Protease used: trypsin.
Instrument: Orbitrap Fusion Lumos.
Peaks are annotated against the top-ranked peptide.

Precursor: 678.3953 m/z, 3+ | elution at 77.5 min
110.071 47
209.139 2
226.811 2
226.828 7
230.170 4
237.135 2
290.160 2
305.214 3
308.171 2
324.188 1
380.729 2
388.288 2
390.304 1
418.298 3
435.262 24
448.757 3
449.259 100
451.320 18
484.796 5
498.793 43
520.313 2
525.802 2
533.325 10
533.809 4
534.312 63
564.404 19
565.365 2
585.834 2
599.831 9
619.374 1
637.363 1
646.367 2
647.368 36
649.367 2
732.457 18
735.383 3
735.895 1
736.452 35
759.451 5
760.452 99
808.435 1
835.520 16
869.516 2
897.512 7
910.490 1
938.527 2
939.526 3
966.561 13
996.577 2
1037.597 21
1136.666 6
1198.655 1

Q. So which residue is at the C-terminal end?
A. That is lysine (K).

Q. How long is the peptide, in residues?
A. 13 amino acid residues.

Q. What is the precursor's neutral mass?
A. Evaluating 3 × (m/z − 1.00728) gives 2032.164 Da.

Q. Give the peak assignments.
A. 451.320 -> y1 +K(+304.21), 564.404 -> y2 +L, 736.452 -> y4 +GD, 835.520 -> y5 +V, 966.561 -> y6 +M, 1037.597 -> y7 +A, 1136.666 -> y8 +V, 637.363 -> y9 2+ +H, 418.298 -> b1 +(+304.21)-L, 533.325 -> b2 +D, 647.368 -> b3 +N, 760.452 -> b4 +L, 897.512 -> b5 +H, 449.259 -> b5 2+, 996.577 -> b6 +V, 498.793 -> b6 2+, 534.312 -> b7 2+ +A, 1198.655 -> b8 +M, 599.831 -> b8 2+, 649.367 -> b9 2+ +V, 735.383 -> b11 2+ +GD, 525.802 -> b7-NH3 2+, 390.304 -> a1, 619.374 -> a3, 732.457 -> a4, 869.516 -> a5, 209.139 -> internal HV-CO, 237.135 -> internal HV, 308.171 -> internal HVA, 110.071 -> immonium H, 305.214 -> cleaved tag

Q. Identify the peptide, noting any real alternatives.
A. (+304.21)-LDNLHVAMVGDLK(+304.21)
Estimated confidence: 99%

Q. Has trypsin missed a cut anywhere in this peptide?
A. None were missed.

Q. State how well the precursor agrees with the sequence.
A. +0.2 ppm, based on a calculated m/z of 678.3952.

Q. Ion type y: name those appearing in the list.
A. y1, y2, y4, y5, y6, y7, y8 and y9.

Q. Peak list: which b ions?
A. b1, b2, b3, b4, b5, b6, b7, b8, b9 and b11.